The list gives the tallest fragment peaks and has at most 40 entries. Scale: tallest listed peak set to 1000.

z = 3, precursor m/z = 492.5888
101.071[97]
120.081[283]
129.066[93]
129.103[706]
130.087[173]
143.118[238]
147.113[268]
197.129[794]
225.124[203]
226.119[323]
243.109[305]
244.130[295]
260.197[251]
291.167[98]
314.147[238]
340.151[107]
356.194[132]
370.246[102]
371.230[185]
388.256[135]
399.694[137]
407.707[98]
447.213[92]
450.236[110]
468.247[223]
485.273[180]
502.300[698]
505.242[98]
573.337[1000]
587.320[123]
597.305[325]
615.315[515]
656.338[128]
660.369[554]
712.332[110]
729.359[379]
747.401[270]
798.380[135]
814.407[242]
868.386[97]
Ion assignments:
  147.11 y1
  260.20 y2
  388.26 y3
  502.30 y4
  573.34 y5
  660.37 y6
  747.40 y7
  225.12 b2
  340.15 b3
  468.25 b4
  615.32 b5
  729.36 b6
  129.10 y1-H2O
  130.09 y1-NH3
  370.25 y3-H2O
  371.23 y3-NH3
  485.27 y4-NH3
  450.24 b4-H2O
  597.31 b5-H2O
  712.33 b6-NH3
  798.38 b7-H2O
  399.69 b7-H2O 2+
  197.13 a2
  587.32 a5
  243.11 internal NQ
  244.13 internal DK
  314.15 internal ANQ
  356.19 internal NQL
  505.24 internal DKFN
  101.07 Q immonium
  120.08 F immonium
Match: [Glu->pyro-Glu]-ELDKFNSSANQLK, probability 99%
PTMs: cyclisation to pyroglutamate on the N-terminus
Monoisotopic mass: 1474.7416 Da
Precursor error: +2.0 ppm
Explained intensity: 87%
Stretches of unproven order: E1-L2

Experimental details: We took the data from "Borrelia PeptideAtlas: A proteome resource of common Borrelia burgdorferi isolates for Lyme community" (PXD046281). Sample source (organism): Borreliella burgdorferi. Experimental condition: run type: fraction series; strain: B31-5A4; extract: total proteome, high pH reversed-phase fractionation; fraction: fraction 14.